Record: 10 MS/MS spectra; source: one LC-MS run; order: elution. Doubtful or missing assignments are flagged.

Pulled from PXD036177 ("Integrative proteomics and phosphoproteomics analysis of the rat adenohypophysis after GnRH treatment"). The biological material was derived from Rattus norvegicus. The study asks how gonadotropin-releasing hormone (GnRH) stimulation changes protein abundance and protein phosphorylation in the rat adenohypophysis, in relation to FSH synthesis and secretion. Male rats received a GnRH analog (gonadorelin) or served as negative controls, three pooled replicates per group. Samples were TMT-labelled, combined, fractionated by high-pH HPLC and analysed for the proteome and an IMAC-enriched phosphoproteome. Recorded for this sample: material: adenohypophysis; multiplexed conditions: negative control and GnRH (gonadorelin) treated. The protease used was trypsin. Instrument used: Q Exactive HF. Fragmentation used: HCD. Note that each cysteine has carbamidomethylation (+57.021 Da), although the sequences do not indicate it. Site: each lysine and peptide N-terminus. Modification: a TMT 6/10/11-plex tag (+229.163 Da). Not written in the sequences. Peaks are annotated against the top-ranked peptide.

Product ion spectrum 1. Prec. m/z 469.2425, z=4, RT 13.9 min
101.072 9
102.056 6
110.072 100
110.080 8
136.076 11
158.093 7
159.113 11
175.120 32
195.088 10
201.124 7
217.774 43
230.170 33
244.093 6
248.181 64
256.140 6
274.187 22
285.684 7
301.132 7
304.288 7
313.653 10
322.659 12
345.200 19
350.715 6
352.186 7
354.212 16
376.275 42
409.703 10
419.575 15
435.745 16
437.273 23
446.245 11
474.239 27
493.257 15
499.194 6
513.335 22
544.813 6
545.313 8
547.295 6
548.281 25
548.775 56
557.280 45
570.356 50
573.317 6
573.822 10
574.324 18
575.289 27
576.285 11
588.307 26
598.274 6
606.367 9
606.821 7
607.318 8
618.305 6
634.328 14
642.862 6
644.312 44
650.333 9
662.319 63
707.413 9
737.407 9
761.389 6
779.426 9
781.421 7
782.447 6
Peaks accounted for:
imm. H	110.072
b4	662.319
y7-NH3 2+	548.775
y3	570.356
y7 2+	557.280
b4-H2O	644.312
y1	376.275
cleaved tag	230.170
b3	575.289
b2	474.239
y7-H2O 2+	548.281
y2	513.335
b1	345.200
y5 2+	435.745
y4 2+	354.212
y6 2+	493.257
a4	634.328
a2	446.245
imm. Y	136.076
HG internal	195.088
y9 2+	650.333
y4	707.413
imm. Q	101.072
y8 2+ isotope	607.318
y8 2+	606.821
y3 2+	285.684
YH internal	301.132
imm. E	102.056
a3	547.295
b5	761.389
QD internal	244.093
Possible sequences: {"DETSVQDYHGHK": "99%"}
Cleavages seen: 11 of 11

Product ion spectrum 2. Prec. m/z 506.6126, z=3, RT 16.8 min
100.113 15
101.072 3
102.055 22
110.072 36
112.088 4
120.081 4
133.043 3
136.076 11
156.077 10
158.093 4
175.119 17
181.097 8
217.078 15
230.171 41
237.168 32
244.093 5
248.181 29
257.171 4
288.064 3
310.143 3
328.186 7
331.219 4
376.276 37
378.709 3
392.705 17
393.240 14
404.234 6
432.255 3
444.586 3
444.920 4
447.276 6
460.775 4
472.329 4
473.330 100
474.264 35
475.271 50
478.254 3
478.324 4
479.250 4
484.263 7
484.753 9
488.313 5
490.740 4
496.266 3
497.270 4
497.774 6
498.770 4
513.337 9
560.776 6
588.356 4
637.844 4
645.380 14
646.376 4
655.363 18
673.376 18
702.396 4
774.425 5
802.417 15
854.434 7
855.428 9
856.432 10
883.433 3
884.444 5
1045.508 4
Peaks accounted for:
y2	473.330
b3	475.271
cleaved tag	230.171
y1	376.276
y2 2+	237.168
imm. E	102.055
b5-H2O	655.363
b5	673.376
b6	802.417
y4	645.380
a3	447.276
b2	404.234
AGD internal	244.093
a6	774.425
b9	1045.508
y3	588.356
Possible sequences: {"SSAPTEAGDPK": "99%"}
Cleavages seen: 8 of 10

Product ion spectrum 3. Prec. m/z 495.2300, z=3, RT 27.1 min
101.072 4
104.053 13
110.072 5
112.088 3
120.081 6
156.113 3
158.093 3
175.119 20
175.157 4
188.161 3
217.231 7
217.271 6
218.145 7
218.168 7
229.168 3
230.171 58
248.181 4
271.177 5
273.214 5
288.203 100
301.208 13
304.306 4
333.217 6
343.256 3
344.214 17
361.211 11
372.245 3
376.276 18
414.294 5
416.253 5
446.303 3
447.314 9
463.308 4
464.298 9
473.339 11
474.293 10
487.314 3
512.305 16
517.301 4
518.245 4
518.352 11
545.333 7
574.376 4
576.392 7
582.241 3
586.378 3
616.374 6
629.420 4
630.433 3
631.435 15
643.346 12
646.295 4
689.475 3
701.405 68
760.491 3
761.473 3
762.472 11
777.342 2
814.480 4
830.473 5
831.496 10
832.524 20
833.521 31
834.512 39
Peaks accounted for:
cleaved tag	230.171
y1	175.119
b1	344.214
b3	512.305
imm. M	104.053
b4	643.346
imm. Q	101.072
y4-CH4SO	518.245
y1-NH3	158.093
y4	582.241
imm. R-NH3	112.088
y6-CH4SO	777.342
Possible sequences: {"NPAMMQEM[Oxidation]MR": "50%", "NPAMMQEMM[Oxidation]R": "30%", "NPAMM[Oxidation]QEMMR": "10%"}

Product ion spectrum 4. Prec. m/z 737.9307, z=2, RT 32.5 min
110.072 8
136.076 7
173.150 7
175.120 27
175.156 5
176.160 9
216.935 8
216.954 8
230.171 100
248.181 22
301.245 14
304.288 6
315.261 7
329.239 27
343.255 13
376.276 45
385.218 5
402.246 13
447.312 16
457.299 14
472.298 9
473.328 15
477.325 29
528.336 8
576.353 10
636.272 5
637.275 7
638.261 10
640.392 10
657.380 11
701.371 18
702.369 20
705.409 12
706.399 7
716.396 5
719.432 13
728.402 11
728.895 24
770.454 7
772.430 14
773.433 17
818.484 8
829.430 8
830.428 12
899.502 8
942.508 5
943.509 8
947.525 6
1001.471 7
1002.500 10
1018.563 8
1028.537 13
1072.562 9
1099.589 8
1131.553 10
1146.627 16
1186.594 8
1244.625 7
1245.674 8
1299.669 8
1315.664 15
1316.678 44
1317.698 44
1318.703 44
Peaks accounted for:
cleaved tag	230.171
y1	376.276
b1	329.239
y2	447.312
y8	1146.627
b2	457.299
a1	301.245
b7	1028.537
y4	705.409
b4	657.380
y3	576.353
b6	899.502
y5	818.484
b8	1099.589
y7	1018.563
b3	528.336
b5	770.454
y6	947.525
Possible sequences: {"VQAELEEAK": "99%"}
Cleavages seen: 8 of 8
Apparently also in the isolation window: LENDQIENLR/2 at m/z 736.90, with y1 175.120, y3 402.246, b2 472.298, b4 701.371, y6 772.430, b5 829.430, b6 942.508

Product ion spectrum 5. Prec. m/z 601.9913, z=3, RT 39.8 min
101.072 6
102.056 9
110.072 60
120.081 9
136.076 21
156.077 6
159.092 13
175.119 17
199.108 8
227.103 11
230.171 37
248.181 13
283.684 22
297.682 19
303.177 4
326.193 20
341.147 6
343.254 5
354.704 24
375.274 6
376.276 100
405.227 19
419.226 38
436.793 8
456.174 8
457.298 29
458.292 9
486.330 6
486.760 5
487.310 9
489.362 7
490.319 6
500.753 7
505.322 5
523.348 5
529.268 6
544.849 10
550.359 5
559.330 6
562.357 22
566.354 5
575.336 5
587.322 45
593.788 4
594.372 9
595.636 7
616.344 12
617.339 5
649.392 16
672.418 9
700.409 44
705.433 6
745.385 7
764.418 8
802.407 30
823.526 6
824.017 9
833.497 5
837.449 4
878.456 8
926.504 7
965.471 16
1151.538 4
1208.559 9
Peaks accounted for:
y1	376.276
b3	587.322
b4	700.409
cleaved tag	230.171
y2	562.357
y3	649.392
imm. W	159.092
a4	672.418
imm. E	102.056
y4	764.418
PEND internal	456.174
y5	878.456
b6	926.504
PEN internal	341.147
a3	559.330
Possible sequences: {"VEEIPENDSWK": "99%"}
Cleavages seen: 7 of 10
Apparently also in the isolation window: IGGHGGEYGEEALQR/3 at m/z 601.30, with y1 175.119, y2 303.177, b3 457.298, y5 616.344, y6 745.385, y7 802.407, y8 965.471, y10 1151.538, y11 1208.559

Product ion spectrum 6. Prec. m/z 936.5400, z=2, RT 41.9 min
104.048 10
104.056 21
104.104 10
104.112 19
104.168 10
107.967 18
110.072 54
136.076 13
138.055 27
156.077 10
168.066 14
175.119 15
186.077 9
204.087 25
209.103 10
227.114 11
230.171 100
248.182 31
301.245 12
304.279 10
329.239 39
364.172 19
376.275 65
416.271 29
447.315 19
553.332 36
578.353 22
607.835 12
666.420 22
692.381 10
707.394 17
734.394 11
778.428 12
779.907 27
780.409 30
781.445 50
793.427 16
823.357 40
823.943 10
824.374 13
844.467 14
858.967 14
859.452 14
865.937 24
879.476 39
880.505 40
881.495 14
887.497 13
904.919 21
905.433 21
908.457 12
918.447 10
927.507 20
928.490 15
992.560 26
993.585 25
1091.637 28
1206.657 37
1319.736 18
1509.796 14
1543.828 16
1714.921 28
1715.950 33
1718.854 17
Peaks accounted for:
cleaved tag	230.171
y1	376.275
imm. H	110.072
b5	781.445
b6	880.505
y6	879.476
b1	329.239
y9	1206.657
b3	553.332
b2	416.271
y8	1091.637
y7	992.560
b7	993.585
y3	578.353
b4	666.420
y2	447.315
y10	1319.736
y4	707.394
y12	1543.828
y5	778.428
a1	301.245
Possible sequences: {"VSHIDVITAEMAK": "99%"}
Cleavages seen: 12 of 12

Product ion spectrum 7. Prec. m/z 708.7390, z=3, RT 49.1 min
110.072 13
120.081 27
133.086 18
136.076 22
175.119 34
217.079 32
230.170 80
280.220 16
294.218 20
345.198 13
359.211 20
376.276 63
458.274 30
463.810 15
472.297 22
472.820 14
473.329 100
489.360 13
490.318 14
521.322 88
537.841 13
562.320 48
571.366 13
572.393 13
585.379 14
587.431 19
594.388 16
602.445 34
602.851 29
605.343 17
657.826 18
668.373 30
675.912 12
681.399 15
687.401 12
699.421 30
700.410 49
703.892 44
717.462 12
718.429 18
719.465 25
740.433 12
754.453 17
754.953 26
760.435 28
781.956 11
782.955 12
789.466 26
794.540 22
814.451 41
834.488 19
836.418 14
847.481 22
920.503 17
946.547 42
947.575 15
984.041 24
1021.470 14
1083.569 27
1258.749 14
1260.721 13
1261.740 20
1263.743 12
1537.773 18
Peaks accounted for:
b5 2+	521.322
cleaved tag	230.170
y6-H2O	700.410
b8 2+	703.892
y1	175.119
b7 2+	668.373
y4	458.274
b6 2+	602.851
b9 2+	760.435
y9	1083.569
imm. F	120.081
y7	789.466
imm. Y	136.076
b1 2+	294.218
b1	587.431
y6	718.429
y13	1537.773
y5	605.343
y8	920.503
b4 2+	463.810
Possible sequences: {"KPLEDYMALFPSVR": "99%"}
Cleavages seen: 9 of 13

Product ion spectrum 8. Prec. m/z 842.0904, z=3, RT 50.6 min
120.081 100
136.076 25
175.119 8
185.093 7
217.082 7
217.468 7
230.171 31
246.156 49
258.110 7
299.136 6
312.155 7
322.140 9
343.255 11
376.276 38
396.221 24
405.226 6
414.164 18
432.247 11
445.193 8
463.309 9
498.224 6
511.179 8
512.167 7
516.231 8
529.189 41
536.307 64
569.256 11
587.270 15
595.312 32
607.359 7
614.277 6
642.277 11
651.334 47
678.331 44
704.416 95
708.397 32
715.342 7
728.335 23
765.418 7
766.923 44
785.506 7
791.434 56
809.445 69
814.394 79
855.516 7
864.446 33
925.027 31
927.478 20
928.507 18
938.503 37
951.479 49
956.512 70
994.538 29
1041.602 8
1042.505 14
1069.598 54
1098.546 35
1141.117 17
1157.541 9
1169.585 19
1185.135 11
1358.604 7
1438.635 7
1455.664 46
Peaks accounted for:
imm. F	120.081
y4	814.394
b6	956.512
b5	809.445
y2	536.307
b5-H2O	791.434
b7	1069.598
y3	651.334
y10	1455.664
PSNDD internal	529.189
y1	376.276
b6-H2O	938.503
b3	595.312
b4	708.397
cleaved tag	230.171
imm. Y	136.076
y10 2+	728.335
y5	927.478
PSND internal	414.164
y6	1042.505
PSNDDI internal	642.277
b2	432.247
y7	1157.541
a7	1041.602
PS internal	185.093
y9	1358.604
y10-NH3	1438.635
PSN internal	299.136
Possible sequences: {"MAYLTFIPSNDDIYDCK": "99%"}
Cleavages seen: 14 of 16

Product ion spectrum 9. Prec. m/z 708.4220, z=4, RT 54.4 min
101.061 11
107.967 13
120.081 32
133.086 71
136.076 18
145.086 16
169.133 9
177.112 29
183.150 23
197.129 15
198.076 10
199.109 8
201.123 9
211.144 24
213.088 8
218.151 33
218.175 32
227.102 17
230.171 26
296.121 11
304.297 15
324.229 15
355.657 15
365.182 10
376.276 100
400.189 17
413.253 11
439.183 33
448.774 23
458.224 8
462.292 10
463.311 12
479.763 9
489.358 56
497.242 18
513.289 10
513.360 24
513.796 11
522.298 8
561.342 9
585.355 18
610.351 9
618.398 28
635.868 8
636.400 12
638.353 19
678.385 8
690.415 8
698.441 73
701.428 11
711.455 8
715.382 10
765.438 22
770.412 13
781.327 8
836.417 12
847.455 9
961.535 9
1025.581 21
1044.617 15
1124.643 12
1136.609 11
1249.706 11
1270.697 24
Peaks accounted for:
y1	376.276
y2	489.358
y3	618.398
cleaved tag	230.171
y9	1270.697
b3	513.360
b8	1025.581
LPI internal	324.229
y7	1044.617
b9	1124.643
y7-H2O 2+	513.796
b5	711.455
y9 2+	635.868
Possible sequences: {"VIAPTNAEVLPILPEPESLELK": "90%"}
Cleavages seen: 9 of 21

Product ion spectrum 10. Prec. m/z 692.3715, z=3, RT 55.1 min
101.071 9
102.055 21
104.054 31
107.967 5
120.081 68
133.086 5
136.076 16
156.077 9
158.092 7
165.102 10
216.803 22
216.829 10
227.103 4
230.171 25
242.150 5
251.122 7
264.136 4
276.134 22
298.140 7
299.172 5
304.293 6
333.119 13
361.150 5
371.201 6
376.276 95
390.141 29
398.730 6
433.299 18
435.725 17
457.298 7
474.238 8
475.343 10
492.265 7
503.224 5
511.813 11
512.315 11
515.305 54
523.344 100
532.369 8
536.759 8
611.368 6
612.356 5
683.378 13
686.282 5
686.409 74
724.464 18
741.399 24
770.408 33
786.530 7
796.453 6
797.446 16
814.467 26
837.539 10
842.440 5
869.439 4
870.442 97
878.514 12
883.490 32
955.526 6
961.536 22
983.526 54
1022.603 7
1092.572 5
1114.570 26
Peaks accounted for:
y2	523.344
b6	870.442
y1	376.276
y3	686.409
imm. F	120.081
b7	983.526
b3	515.305
imm. M	104.054
y4	814.467
b8	1114.570
cleaved tag	230.171
b5	741.399
y5	961.536
FQ internal	276.134
imm. E	102.055
imm. Y	136.076
y4-NH3	797.446
imm. Q	101.071
a7	955.526
y4-H2O	796.453
y6	1092.572
b4	612.356
PE internal	227.103
Possible sequences: {"LGDPEELMFQYFK": "99%"}
Cleavages seen: 10 of 12